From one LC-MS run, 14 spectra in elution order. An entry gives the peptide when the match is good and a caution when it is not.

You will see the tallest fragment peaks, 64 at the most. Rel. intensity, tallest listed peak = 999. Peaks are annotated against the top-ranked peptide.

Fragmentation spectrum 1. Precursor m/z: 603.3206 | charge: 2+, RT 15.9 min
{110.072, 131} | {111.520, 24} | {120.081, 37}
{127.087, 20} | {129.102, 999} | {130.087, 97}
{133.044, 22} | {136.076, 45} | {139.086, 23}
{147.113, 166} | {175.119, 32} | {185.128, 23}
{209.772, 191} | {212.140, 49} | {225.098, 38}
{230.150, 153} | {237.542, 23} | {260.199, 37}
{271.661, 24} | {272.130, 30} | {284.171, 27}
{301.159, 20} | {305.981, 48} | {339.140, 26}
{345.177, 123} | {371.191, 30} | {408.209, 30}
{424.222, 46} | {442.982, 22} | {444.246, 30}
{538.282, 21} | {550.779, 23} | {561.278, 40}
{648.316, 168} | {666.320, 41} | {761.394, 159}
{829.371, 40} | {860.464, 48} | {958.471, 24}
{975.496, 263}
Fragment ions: 129.102 -> y(1)-H2O; 975.496 -> y(8); 648.316 -> y(5); 147.113 -> y(1); 761.394 -> y(6); 230.150 -> b(2); 110.072 -> Imm-H; 345.177 -> b(3); 130.087 -> y(1)-NH3; 212.140 -> b(2)-H2O; 860.464 -> y(7); 424.222 -> y(3); 136.076 -> Imm-Y; 561.278 -> y(4); 225.098 -> SH internal; 444.246 -> b(4); 339.140 -> SHN internal; 958.471 -> y(8)-NH3
Likeliest peptide: TKDVISHNYK selected as M+1
Assignment confidence: 99%

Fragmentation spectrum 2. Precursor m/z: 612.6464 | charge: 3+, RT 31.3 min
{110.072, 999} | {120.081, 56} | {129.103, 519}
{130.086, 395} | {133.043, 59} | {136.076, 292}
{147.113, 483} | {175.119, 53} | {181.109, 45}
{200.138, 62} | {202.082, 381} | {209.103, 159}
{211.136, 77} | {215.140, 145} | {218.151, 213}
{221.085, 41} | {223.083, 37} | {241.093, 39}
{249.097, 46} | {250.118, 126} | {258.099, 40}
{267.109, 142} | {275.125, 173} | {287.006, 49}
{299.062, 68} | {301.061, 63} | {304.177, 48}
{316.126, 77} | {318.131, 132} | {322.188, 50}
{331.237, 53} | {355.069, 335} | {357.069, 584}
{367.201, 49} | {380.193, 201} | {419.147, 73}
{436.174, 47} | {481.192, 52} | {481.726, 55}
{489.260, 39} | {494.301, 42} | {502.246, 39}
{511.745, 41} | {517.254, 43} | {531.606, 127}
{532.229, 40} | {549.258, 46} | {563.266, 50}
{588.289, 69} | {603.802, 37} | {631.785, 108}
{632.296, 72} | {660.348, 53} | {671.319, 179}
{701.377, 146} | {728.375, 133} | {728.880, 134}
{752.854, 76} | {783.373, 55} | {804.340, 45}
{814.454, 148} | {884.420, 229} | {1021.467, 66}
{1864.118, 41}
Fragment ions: 110.072 -> Imm-H; 129.103 -> y(1)-H2O; 147.113 -> y(1); 130.086 -> y(1)-NH3; 136.076 -> Imm-Y; 884.420 -> y(7); 218.151 -> y(2); 380.193 -> b(3); 671.319 -> b(11)^2; 275.125 -> HH internal; 209.103 -> HA internal; 814.454 -> b(7); 701.377 -> b(6); 215.140 -> a(2); 267.109 -> EH internal; 728.880 -> y(12)^2 M+1; 728.375 -> y(12)^2; 531.606 -> y(13)^3; 752.854 -> b(12)^2; 588.289 -> b(5); 1021.467 -> y(8); 200.138 -> y(2)-H2O; 133.043 -> Imm-C(cam); 783.373 -> y(6); 331.237 -> y(3); 322.188 -> HAI internal; 249.097 -> EH-H2O internal; 181.109 -> HA-CO internal; 517.254 -> b(4); 494.301 -> y(4); 502.246 -> y(8)-H2O^2; 489.260 -> a(4)
Likeliest peptide: IEHHAILHTC(cam)EYLAK selected as M+1
Assignment confidence: 99%

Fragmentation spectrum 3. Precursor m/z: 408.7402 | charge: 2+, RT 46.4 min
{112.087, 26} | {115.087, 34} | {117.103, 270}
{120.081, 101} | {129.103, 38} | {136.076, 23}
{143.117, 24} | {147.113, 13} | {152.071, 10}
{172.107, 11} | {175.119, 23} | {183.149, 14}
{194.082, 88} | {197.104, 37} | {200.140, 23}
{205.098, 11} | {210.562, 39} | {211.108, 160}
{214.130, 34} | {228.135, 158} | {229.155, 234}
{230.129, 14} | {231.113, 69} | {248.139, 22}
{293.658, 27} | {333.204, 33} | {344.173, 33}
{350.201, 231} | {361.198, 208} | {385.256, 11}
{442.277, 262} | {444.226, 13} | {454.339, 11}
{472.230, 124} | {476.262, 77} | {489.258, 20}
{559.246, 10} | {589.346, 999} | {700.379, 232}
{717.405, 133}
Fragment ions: 589.346 -> y(5); 442.277 -> y(4); 229.155 -> y(2); 700.379 -> y(6)-NH3; 361.198 -> FGR internal; 211.108 -> b(2)-NH3; 228.135 -> b(2); 717.405 -> y(6); 120.081 -> Imm-F; 214.130 -> GR internal; 112.087 -> Imm-R-NH3; 200.140 -> a(2); 489.258 -> QFGR internal; 205.098 -> FG internal; 385.256 -> y(3)
Likeliest peptide: VQFGRPL
Assignment confidence: 99%

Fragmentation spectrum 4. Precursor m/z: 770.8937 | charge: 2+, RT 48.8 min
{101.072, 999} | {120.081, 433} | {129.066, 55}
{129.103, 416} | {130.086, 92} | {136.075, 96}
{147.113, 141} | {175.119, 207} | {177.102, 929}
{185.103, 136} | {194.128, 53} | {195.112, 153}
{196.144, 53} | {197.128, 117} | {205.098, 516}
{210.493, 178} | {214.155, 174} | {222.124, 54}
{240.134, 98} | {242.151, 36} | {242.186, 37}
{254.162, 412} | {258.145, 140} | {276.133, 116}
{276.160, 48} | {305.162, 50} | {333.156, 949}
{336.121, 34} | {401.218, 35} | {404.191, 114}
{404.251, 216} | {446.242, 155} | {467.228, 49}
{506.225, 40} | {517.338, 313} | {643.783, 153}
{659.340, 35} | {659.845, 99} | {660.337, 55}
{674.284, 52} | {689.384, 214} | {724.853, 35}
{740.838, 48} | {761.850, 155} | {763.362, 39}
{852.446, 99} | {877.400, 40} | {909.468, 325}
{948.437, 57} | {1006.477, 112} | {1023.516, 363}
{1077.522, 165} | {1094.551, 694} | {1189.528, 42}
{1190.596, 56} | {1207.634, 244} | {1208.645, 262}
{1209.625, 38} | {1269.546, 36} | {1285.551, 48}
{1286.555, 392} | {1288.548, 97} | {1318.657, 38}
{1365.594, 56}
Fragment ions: 101.072 -> Imm-Q; 333.156 -> b(3); 177.102 -> a(2); 1094.551 -> y(10); 205.098 -> b(2); 120.081 -> Imm-F; 129.103 -> y(1)-H2O; 1023.516 -> y(9); 909.468 -> y(8); 517.338 -> y(4); 1208.645 -> y(11) M+1; 1207.634 -> y(11); 404.251 -> y(3); 689.384 -> y(6); 214.155 -> QI-CO internal; 1077.522 -> y(10)-NH3; 446.242 -> b(4); 147.113 -> y(1); 258.145 -> y(2)-H2O; 276.133 -> FQ internal; 1006.477 -> y(9)-NH3; 659.845 -> y(12)-NH3^2; 852.446 -> y(7); 136.075 -> Imm-Y; 130.086 -> y(1)-NH3; 1190.596 -> y(11)-NH3; 305.162 -> a(3); 276.160 -> y(2); 1318.657 -> y(12)-NH3; 242.186 -> LK internal; 242.151 -> QI internal; 659.340 -> y(12)-H2O^2; 336.121 -> YGD internal
Likeliest peptide: GFQIANGYGDLKEK selected as M+1
Assignment confidence: 99%

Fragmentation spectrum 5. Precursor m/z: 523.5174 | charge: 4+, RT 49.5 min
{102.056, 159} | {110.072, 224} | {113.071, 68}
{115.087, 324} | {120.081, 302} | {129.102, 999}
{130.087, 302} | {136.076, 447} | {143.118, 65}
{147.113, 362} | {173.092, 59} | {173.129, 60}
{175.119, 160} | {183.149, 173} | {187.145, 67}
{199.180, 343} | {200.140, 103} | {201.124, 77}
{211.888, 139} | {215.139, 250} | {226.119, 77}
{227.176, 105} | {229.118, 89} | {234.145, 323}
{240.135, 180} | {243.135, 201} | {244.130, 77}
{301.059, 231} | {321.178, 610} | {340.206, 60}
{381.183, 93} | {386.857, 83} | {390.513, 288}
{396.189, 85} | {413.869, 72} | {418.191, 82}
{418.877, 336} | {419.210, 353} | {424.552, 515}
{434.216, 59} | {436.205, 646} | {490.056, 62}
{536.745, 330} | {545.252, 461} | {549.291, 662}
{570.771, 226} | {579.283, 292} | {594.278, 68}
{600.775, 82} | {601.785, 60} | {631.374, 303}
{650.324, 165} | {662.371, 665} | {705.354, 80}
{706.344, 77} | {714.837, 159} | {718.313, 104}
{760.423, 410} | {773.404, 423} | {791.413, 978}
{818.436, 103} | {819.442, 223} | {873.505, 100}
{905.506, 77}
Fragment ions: 129.102 -> y(1)-H2O; 791.413 -> y(7); 662.371 -> y(6); 549.291 -> y(5); 436.205 -> y(4); 321.178 -> y(3); 545.252 -> b(9)^2; 136.076 -> Imm-Y; 773.404 -> y(7)-H2O; 147.113 -> y(1); 199.180 -> LL-CO internal; 536.745 -> b(9)-NH3^2; 234.145 -> y(2); 130.087 -> y(1)-NH3; 215.139 -> LE-CO internal; 110.072 -> Imm-H; 243.135 -> LE internal; 650.324 -> b(11)^2; 102.056 -> Imm-E; 714.837 -> b(12)^2; 227.176 -> LL internal; 718.313 -> b(6); 229.118 -> LD internal; 396.189 -> b(10)^3; 418.191 -> y(4)-H2O; 226.119 -> b(2)-H2O; 201.124 -> LD-CO internal; 244.130 -> b(2)
Likeliest peptide: KDYSSHKENPLELLDSSK selected as M+1
Assignment confidence: 99%

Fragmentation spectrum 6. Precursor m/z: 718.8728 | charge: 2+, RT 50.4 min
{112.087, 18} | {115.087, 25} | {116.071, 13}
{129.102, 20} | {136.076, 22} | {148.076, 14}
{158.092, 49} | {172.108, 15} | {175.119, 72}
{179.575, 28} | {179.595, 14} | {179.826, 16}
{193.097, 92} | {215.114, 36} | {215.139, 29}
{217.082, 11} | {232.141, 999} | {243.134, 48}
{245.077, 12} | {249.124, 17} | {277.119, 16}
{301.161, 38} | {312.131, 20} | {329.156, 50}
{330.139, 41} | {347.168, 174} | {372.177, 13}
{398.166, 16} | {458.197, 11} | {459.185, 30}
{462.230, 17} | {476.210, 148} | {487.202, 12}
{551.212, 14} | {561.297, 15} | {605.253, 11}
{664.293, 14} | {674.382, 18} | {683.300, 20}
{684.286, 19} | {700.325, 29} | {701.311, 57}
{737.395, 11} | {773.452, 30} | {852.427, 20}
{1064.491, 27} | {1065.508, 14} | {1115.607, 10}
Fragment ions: 193.097 -> a(1); 773.452 -> y(7); 136.076 -> Imm-Y; 129.102 -> y(1)-H2O; 674.382 -> y(6); 462.230 -> y(4); 561.297 -> y(5); 664.293 -> b(5); 551.212 -> b(4); 1115.607 -> y(10)
Likeliest peptide: (cam)-YTDNIVIVNSNK
Assignment confidence: 40%

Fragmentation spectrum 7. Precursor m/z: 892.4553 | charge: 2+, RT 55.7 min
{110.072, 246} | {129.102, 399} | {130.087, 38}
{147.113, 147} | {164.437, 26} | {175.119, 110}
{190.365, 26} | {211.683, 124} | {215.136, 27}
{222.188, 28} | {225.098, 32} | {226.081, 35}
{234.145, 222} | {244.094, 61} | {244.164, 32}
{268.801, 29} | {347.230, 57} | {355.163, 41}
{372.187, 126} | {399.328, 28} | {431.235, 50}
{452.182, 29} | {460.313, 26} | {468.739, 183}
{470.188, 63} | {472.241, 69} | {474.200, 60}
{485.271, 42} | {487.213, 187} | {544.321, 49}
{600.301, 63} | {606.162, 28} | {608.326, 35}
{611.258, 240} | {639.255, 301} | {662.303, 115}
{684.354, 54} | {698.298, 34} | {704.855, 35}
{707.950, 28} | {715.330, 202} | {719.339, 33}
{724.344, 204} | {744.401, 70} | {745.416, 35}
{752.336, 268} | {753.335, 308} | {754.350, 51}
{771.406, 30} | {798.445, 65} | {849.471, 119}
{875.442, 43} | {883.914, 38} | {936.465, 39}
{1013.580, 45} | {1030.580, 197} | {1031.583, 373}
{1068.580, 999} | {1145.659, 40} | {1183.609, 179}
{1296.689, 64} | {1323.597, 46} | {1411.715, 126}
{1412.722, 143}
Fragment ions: 1068.580 -> y(10); 715.330 -> b(6); 487.213 -> b(4); 1183.609 -> y(11); 1412.722 -> y(13) M+1; 372.187 -> b(3); 1411.715 -> y(13); 175.119 -> y(1); 744.401 -> y(7); 472.241 -> KDLD internal; 1296.689 -> y(12); 470.188 -> b(4)-NH3; 600.301 -> b(5); 244.094 -> b(2); 431.235 -> y(4); 544.321 -> y(5); 355.163 -> b(3)-NH3; 226.081 -> b(2)-H2O; 698.298 -> b(6)-NH3
Likeliest peptide: NEKDLDPNLAEIAANR selected as M+1
Assignment confidence: 99%

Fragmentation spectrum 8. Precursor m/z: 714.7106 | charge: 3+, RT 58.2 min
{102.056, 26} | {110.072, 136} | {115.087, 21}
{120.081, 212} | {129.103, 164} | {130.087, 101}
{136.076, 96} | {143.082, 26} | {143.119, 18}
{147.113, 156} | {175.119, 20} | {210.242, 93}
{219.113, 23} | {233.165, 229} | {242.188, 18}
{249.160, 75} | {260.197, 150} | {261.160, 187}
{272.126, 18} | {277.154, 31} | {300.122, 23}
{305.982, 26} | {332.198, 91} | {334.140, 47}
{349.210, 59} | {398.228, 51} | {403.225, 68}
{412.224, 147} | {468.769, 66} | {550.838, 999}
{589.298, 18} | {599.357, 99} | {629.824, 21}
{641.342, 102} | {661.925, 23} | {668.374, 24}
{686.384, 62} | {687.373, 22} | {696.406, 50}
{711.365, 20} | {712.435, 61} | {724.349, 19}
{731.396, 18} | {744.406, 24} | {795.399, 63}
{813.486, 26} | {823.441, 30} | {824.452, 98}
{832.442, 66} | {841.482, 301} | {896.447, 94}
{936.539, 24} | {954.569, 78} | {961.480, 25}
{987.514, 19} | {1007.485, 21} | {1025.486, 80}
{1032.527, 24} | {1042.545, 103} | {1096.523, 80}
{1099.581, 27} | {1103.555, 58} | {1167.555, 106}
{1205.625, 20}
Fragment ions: 129.103 -> y(1)-H2O; 147.113 -> y(1); 412.224 -> b(7)^2; 110.072 -> Imm-H; 1042.545 -> y(9); 130.087 -> y(1)-NH3; 599.357 -> b(5); 824.452 -> b(7) M+1; 136.076 -> Imm-Y; 403.225 -> b(7)-H2O^2; 468.769 -> b(8)^2; 686.384 -> b(6); 823.441 -> b(7); 1099.581 -> b(9); 102.056 -> Imm-E; 744.406 -> y(6); 668.374 -> b(6)-H2O; 936.539 -> b(8)
Likeliest peptide: RIESLSHIYPNSPLINC(cam)K selected as M+1
Assignment confidence: 85%

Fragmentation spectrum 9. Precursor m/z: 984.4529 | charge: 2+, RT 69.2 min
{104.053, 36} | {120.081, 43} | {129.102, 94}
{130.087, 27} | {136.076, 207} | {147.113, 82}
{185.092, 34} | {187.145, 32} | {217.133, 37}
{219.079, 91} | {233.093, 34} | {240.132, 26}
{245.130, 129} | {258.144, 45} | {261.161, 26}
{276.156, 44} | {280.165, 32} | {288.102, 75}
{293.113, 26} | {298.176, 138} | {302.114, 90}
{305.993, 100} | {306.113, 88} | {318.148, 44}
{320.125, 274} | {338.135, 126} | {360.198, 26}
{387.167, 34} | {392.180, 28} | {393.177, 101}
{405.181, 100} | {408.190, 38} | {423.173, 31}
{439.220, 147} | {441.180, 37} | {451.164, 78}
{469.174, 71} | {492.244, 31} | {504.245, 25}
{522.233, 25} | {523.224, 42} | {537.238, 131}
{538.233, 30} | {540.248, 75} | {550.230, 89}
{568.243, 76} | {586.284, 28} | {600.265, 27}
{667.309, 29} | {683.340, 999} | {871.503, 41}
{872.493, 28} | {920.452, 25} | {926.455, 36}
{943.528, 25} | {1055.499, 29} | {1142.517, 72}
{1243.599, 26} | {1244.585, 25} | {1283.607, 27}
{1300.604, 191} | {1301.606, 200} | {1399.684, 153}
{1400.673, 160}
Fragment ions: 683.340 -> y(5); 320.125 -> b(3)-H2O; 136.076 -> Imm-Y; 1301.606 -> y(12) M+1; 1300.604 -> y(12); 1399.684 -> y(13); 439.220 -> y(3); 537.238 -> PFYE internal; 245.130 -> PF internal; 338.135 -> b(3); 405.181 -> SSMV internal; 129.102 -> y(1)-H2O; 219.079 -> SM internal; 550.230 -> b(5)-H2O; 306.113 -> SSM internal; 147.113 -> y(1); 451.164 -> b(4)-H2O; 568.243 -> b(5); 540.248 -> a(5); 288.102 -> SSM-H2O internal; 1142.517 -> y(10); 469.174 -> b(4); 258.144 -> y(2)-H2O; 276.156 -> y(2); 318.148 -> SMV internal; 120.081 -> Imm-F; 408.190 -> PFY internal; 217.133 -> PF-CO internal; 441.180 -> a(4); 104.053 -> Imm-M; 926.455 -> y(8); 233.093 -> b(2)-H2O; 1055.499 -> y(9); 667.309 -> b(6); 586.284 -> y(4); 130.087 -> y(1)-NH3; 293.113 -> YE internal; 1243.599 -> y(11)
Likeliest peptide: YSSMVVGTSESGVPFYEK selected as M+1
Assignment confidence: 90%

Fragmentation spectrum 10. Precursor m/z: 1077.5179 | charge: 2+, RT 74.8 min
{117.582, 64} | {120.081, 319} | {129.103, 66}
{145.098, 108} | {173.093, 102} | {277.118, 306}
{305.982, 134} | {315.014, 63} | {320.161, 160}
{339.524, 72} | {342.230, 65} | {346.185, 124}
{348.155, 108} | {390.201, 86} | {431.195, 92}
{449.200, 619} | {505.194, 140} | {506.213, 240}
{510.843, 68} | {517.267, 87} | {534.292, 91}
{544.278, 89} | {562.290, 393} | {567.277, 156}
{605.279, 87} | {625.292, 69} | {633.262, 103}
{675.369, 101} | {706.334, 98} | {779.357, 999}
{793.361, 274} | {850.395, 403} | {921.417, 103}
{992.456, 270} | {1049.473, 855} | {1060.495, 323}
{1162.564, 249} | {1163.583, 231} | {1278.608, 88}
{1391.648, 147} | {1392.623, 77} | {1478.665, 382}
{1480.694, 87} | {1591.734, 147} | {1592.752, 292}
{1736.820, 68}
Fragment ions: 1049.473 -> y(11); 449.200 -> b(4); 562.290 -> b(5); 1478.665 -> y(15); 120.081 -> Imm-F; 277.118 -> FE internal; 793.361 -> y(8); 992.456 -> y(10); 1162.564 -> y(12); 506.213 -> y(5); 320.161 -> b(3); 1391.648 -> y(14); 1591.734 -> y(16); 346.185 -> y(4); 348.155 -> AFE internal; 145.098 -> a(2); 921.417 -> y(9); 173.093 -> b(2); 675.369 -> b(6); 706.334 -> y(7); 431.195 -> b(4)-H2O; 534.292 -> a(5); 544.278 -> b(5)-H2O; 605.279 -> y(6); 390.201 -> FEI internal
Likeliest peptide: TAFEIISNDIGAQSTVC(cam)GGGR selected as M+1
Assignment confidence: 99%

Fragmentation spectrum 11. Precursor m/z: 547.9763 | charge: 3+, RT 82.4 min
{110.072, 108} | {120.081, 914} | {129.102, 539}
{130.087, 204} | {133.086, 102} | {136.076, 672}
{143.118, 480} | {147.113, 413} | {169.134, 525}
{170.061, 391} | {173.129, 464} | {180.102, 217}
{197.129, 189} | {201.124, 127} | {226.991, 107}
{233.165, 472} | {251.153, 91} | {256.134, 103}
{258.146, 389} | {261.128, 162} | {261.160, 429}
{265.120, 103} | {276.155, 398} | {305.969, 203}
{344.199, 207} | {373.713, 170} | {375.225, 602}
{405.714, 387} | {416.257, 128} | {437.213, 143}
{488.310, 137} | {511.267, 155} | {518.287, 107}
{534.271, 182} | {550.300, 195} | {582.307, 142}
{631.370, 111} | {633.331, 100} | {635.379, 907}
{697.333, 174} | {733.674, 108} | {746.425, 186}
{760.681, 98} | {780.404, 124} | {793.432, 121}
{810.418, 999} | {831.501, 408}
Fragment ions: 810.418 -> b(7); 120.081 -> Imm-F; 635.379 -> y(5); 375.225 -> y(3); 129.102 -> y(1)-H2O; 233.165 -> FI-CO internal; 261.160 -> FI internal; 147.113 -> y(1); 831.501 -> y(7); 276.155 -> y(2); 258.146 -> y(2)-H2O; 405.714 -> b(7)^2; 344.199 -> PVF internal; 130.087 -> y(1)-NH3; 197.129 -> b(2)-CH4SO; 746.425 -> b(7)-CH4SO; 261.128 -> b(2); 511.267 -> b(4); 437.213 -> HALD internal; 582.307 -> b(5); 488.310 -> y(4); 416.257 -> y(7)^2; 110.072 -> Imm-H; 251.153 -> IH internal
Likeliest peptide: IM(ox)IHALDPVFIVEK selected as M+1
Assignment confidence: 99%

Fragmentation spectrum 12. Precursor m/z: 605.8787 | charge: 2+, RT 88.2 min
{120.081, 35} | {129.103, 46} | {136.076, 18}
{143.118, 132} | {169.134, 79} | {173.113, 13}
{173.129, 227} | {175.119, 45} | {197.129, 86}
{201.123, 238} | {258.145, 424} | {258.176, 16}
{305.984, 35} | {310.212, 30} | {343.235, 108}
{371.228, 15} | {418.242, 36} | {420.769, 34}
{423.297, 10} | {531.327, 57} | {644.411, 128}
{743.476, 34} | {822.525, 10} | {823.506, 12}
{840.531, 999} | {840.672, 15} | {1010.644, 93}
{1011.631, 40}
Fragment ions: 840.531 -> y(8); 258.145 -> b(3); 201.123 -> b(2); 173.129 -> a(2); 644.411 -> y(6); 343.235 -> a(4); 1010.644 -> y(10); 197.129 -> PV internal; 169.134 -> PV-CO internal; 531.327 -> y(5); 175.119 -> y(1); 418.242 -> y(4); 743.476 -> y(7); 420.769 -> y(8)^2; 310.212 -> IPV internal; 371.228 -> b(4); 823.506 -> y(8)-NH3; 423.297 -> IPVI internal; 822.525 -> y(8)-H2O
Likeliest peptide: SLGIPVILTAAR
Assignment confidence: 99%

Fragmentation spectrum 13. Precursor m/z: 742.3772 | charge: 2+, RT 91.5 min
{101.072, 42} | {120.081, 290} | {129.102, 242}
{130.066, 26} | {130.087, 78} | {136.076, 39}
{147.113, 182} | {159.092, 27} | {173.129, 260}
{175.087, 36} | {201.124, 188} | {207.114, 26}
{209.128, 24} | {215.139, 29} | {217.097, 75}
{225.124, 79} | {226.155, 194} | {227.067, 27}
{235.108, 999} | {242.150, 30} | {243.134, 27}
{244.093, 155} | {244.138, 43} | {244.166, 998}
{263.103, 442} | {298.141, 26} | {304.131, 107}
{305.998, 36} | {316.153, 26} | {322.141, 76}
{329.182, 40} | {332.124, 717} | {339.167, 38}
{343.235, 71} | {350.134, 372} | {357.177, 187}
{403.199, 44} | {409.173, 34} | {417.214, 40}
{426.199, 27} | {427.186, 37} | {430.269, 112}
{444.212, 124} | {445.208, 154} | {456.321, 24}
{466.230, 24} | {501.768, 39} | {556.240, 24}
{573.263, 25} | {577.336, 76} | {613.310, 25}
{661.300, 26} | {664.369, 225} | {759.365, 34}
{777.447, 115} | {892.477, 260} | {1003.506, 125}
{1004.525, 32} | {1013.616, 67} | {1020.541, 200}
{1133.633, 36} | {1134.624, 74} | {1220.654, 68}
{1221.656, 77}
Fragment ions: 235.108 -> a(2); 244.166 -> y(2); 332.124 -> b(3)-H2O; 263.103 -> b(2); 350.134 -> b(3); 120.081 -> Imm-F; 173.129 -> SL-CO internal; 892.477 -> y(8); 129.102 -> y(1)-H2O; 664.369 -> y(6); 1020.541 -> y(9); 226.155 -> y(2)-H2O; 201.124 -> SL internal; 357.177 -> LQD internal; 147.113 -> y(1); 244.093 -> QD internal; 445.208 -> b(4)-H2O; 1003.506 -> y(9)-NH3; 444.212 -> SLQD internal; 777.447 -> y(7); 430.269 -> y(4); 130.087 -> y(1)-NH3; 1221.656 -> y(11) M+1; 577.336 -> y(5); 322.141 -> a(3); 343.235 -> y(3); 1220.654 -> y(11); 101.072 -> Imm-Q; 329.182 -> SLQ internal; 501.768 -> y(9)-H2O^2; 1133.633 -> y(10); 242.150 -> LQ internal; 316.153 -> DIS internal; 298.141 -> DIS-H2O internal; 573.263 -> b(5)-H2O
Likeliest peptide: DFSLQDISFSVPK selected as M+1
Assignment confidence: 99%

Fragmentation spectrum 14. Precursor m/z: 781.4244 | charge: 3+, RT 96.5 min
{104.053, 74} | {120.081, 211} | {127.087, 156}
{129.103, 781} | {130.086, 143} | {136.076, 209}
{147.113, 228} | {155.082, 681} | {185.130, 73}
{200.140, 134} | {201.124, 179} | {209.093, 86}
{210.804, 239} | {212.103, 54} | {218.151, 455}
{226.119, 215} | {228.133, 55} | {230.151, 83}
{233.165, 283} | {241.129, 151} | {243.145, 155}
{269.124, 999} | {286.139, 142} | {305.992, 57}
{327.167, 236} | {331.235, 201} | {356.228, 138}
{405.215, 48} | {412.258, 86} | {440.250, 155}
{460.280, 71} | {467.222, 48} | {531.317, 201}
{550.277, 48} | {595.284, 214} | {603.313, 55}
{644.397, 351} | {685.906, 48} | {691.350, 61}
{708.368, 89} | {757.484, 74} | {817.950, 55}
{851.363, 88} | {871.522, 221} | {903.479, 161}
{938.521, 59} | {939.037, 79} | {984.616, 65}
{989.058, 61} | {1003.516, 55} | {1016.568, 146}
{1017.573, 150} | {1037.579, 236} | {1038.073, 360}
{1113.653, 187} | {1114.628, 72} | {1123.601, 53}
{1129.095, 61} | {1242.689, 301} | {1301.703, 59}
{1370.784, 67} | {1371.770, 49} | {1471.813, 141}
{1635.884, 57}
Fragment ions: 269.124 -> b(3); 129.103 -> y(1)-H2O; 155.082 -> b(2); 218.151 -> y(2); 1038.073 -> y(19)^2 M+1; 644.397 -> y(6); 1242.689 -> y(11); 1037.579 -> y(19)^2; 327.167 -> PTGA internal; 147.113 -> y(1); 871.522 -> y(8); 595.284 -> b(7); 136.076 -> Imm-Y; 331.235 -> y(3); 531.317 -> y(5); 1113.653 -> y(10); 201.124 -> y(2)-NH3; 127.087 -> a(2); 440.250 -> PTGAI internal; 241.129 -> a(3); 130.086 -> y(1)-NH3; 1471.813 -> y(13); 200.140 -> y(2)-H2O; 708.368 -> b(8); 412.258 -> NILA internal; 230.151 -> TK internal; 757.484 -> y(7); 185.130 -> AI internal; 460.280 -> y(4); 1370.784 -> y(12); 984.616 -> y(9); 989.058 -> y(18)^2; 691.350 -> b(8)-NH3; 938.521 -> y(17)^2; 817.950 -> y(14)^2; 603.313 -> PTGAIY internal; 228.133 -> LN internal; 212.103 -> NP internal; 405.215 -> GAIY internal; 467.222 -> b(5); 685.906 -> y(12)^2
Likeliest peptide: PGNPTGAIYTKEELNILAEIAK
Assignment confidence: 99%

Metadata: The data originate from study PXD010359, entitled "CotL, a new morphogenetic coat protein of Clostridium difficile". The biological material was derived from Clostridioides difficile 630. Spore protein pellets in 8 M urea/100 mM NH4HCO3, sonicated, reduced (TCEP), alkylated (iodoacetamide), digested with Lys-C then trypsin, C18 desalted; nLC-1000 coupled to Q Exactive HF, DDA. Sample details: strain: 630; material: spores; extract: total spore proteins, urea 8 M. The enzyme used for digestion was trypsin. The instrument was Q Exactive HF, and the fragmentation method was HCD.